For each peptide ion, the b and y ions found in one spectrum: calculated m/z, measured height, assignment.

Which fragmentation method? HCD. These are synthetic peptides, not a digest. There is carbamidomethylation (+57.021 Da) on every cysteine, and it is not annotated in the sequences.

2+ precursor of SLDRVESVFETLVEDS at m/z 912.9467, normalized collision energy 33
(106.050 18) [y1]
(201.123 18) [b2]
(221.077 17) [y2]
(350.119 16) [y3]
(443.735 4) [b8 2+]
(449.188 9) [y4]
(472.251 7) [b4]
(517.269 10) [b9 2+]
(571.320 7) [b5]
(581.791 21) [b10 2+]
(632.314 27) [b11 2+]
(700.362 28) [b6]
(787.394 18) [b7]
(886.463 100) [b8]
(1033.531 43) [b9]
(1162.574 54) [b10]
(1263.622 59) [b11]
(1376.706 50) [b12]
(1475.774 26) [b13]

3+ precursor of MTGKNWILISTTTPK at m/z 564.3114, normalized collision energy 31
(147.113 6) [y1]
(233.095 13) [b2]
(244.166 46) [y2]
(345.213 11) [y3]
(359.671 5) [b6 2+]
(374.216 3) [y7 2+]
(416.213 8) [b7 2+]
(418.212 3) [b4]
(446.261 8) [y4]
(472.755 4) [b8 2+]
(529.297 1) [b9 2+]
(532.255 4) [b5]
(547.309 17) [y5]
(634.341 100) [y6]
(718.334 45) [b6]
(729.919 4) [y13 2+]
(747.425 66) [y7]
(780.443 8) [y14 2+]
(831.418 35) [b7]
(860.509 70) [y8]
(944.502 22) [b8]
(973.593 5) [y9]
(1159.672 2) [y10]
(1273.715 3) [y11]

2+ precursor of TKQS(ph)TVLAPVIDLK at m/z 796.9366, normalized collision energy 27
(147.113 19) [y1]
(230.150 28) [b2]
(260.197 55) [y2]
(358.208 22) [b3]
(375.224 20) [y3]
(488.308 15) [y4]
(525.207 6) [b4]
(682.365 25) [y12 2+]
(684.429 100) [y6]
(725.323 17) [b6]
(746.413 11) [y13 2+]
(755.466 59) [y7]
(838.407 20) [b7]
(868.550 63) [y8]
(909.444 41) [b8]
(967.619 23) [y9]
(1068.666 23) [y10]
(1105.565 12) [b10]
(1218.649 8) [b11]
(1235.665 22) [y11]
(1333.676 22) [b12]
(1446.760 6) [b13]

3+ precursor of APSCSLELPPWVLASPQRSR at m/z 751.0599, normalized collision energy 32
(169.097 15) [b2]
(175.119 4) [y1]
(256.129 9) [b3]
(416.160 5) [b4]
(457.762 1) [y8 2+]
(503.192 2) [b5]
(600.336 3) [y10 2+]
(616.276 3) [b6]
(643.363 3) [y5]
(648.862 6) [y11 2+]
(697.389 100) [y12 2+]
(730.395 1) [y6]
(745.319 2) [b7]
(753.931 41) [y13 2+]
(801.433 3) [y7]
(818.452 52) [y14 2+]
(858.403 6) [b8]
(874.994 35) [y15 2+]
(914.517 4) [y8]
(918.510 57) [y16 2+]
(998.525 25) [y17 2+]
(1042.041 50) [y18 2+]
(1090.568 1) [y19 2+]
(1199.664 2) [y10]
(1393.770 3) [y12]

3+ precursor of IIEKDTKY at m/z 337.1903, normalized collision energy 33
(182.081 100) [y1]
(227.175 6) [b2]
(310.176 87) [y2]
(327.676 17) [y5 2+]
(392.198 8) [y6 2+]
(411.224 68) [y3]
(448.740 11) [y7 2+]
(526.251 61) [y4]
(654.346 80) [y5]
(783.388 60) [y6]

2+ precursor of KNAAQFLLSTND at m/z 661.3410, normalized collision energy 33
(134.045 6) [y1]
(243.145 8) [b2]
(248.088 100) [y2]
(314.182 8) [b3]
(330.677 8) [b6 2+]
(349.135 21) [y3]
(387.219 10) [b7 2+]
(436.167 16) [y4]
(443.761 2) [b8 2+]
(487.277 4) [b9 2+]
(513.278 26) [b5]
(549.251 6) [y5]
(660.346 51) [b6]
(773.430 53) [b7]
(809.404 1) [y7]
(886.515 26) [b8]
(973.547 5) [b9]
(1074.594 2) [b10]

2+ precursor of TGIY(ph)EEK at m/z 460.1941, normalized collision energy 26
(147.113 11) [y1]
(159.076 27) [b2]
(272.160 8) [b3]
(276.155 19) [y2]
(381.159 34) [y5 2+]
(405.198 5) [y3]
(409.670 25) [y6 2+]
(515.190 7) [b4]
(644.233 10) [b5]
(648.228 100) [y4]
(761.312 55) [y5]
(773.275 4) [b6]
(818.333 73) [y6]

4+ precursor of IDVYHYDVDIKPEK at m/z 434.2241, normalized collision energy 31
(147.113 15) [y1]
(187.108 64) [y3 2+]
(229.118 12) [b2]
(251.155 3) [y4 2+]
(276.155 9) [y2]
(307.697 34) [y5 2+]
(328.187 2) [b3]
(365.211 3) [y6 2+]
(373.208 100) [y3]
(414.745 8) [y7 2+]
(415.215 8) [y10 3+]
(469.570 9) [y11 3+]
(472.258 2) [y8 2+]
(501.303 25) [y4]
(502.593 3) [y12 3+]
(540.935 10) [y13 3+]
(553.790 7) [y9 2+]
(614.387 12) [y5]
(622.320 25) [y10 2+]
(628.309 2) [b5]
(703.851 14) [y11 2+]
(729.414 14) [y6]
(828.483 5) [y7]
(906.399 5) [b7]
(943.509 8) [y8]
(1005.468 1) [b8]
(1106.573 11) [y9]
(1120.495 5) [b9]

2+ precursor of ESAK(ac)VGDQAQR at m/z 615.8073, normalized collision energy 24
(175.119 6) [y1]
(217.082 2) [b2]
(303.178 5) [y2]
(374.215 5) [y3]
(458.225 17) [b4]
(472.251 11) [y8 2+]
(502.273 8) [y4]
(507.770 13) [y9 2+]
(551.286 2) [y10 2+]
(557.293 12) [b5]
(614.314 1) [b6]
(617.300 7) [y5]
(674.322 100) [y6]
(729.341 1) [b7]
(773.390 53) [y7]
(943.496 7) [y8]
(1014.533 3) [y9]
(1056.496 1) [b10]

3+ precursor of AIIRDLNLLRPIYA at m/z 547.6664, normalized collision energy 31
(185.128 6) [b2]
(253.118 19) [y2]
(454.314 1) [b4]
(463.255 3) [y4]
(569.341 5) [b5]
(589.872 17) [b10 2+]
(619.356 12) [y5]
(638.398 8) [b11 2+]
(682.425 7) [b6]
(694.940 100) [b12 2+]
(728.935 49) [y12 2+]
(732.440 25) [y6]
(776.472 35) [b13 2+]
(785.477 3) [y13 2+]
(796.468 22) [b7]
(845.524 7) [y7]
(909.552 5) [b8]
(959.567 2) [y8]